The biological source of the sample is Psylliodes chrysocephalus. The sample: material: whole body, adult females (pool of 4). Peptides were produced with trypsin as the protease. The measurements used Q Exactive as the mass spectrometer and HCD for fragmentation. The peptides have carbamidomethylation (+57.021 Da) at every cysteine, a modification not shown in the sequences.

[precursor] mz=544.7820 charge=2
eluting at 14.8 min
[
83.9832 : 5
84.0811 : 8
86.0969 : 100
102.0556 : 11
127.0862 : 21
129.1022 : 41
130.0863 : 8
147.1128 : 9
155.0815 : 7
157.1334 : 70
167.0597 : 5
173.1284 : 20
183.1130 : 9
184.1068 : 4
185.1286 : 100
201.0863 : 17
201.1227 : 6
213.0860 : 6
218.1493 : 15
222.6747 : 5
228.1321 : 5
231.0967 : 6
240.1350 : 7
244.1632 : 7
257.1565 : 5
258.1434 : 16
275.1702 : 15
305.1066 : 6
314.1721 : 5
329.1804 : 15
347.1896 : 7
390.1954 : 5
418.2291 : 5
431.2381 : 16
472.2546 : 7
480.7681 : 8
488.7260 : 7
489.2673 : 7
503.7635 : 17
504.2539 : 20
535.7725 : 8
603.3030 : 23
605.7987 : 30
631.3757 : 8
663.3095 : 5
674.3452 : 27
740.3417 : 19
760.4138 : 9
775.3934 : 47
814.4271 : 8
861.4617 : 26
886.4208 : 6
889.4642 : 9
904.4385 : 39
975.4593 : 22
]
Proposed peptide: LAETANAAEAK (confidence 99%)
Calculated mass: 1087.5510 Da
Mass error: -1.4 ppm
Explained intensity: 65%
Cleavages seen: 10 of 10
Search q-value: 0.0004
Taxon: Psylliodes chrysocephalus
Neutral mass: 1087.549 Da
Order taken from the database: none
Peak assignments: 84.08 -> immonium K-NH3, 86.10 -> immonium L/I, 102.06 -> immonium E, 129.10 -> y1-H2O, 130.09 -> y1-NH3, 147.11 -> y1, 157.13 -> a2, 185.13 -> b2, 201.09 -> int. AE, 201.12 -> y2-NH3, 213.09 -> int. ET-H2O, 218.15 -> y2, 231.10 -> int. ET, 314.17 -> b3, 329.18 -> y3-H2O, 347.19 -> y3, 418.23 -> y4, 489.27 -> y5, 535.77 -> precursor-H2O 2+, 603.30 -> y6, 674.35 -> y7, 775.39 -> y8, 886.42 -> y9-H2O, 904.44 -> y9, 975.46 -> y10
Further peaks fit a co-eluting peptide: GAVTEIKDQK/2 at m/z 544.80, with 228.13 -> b3, 275.17 -> y2, 390.20 -> y3, 631.38 -> y5, 760.41 -> y6, 814.43 -> b8, 861.46 -> y7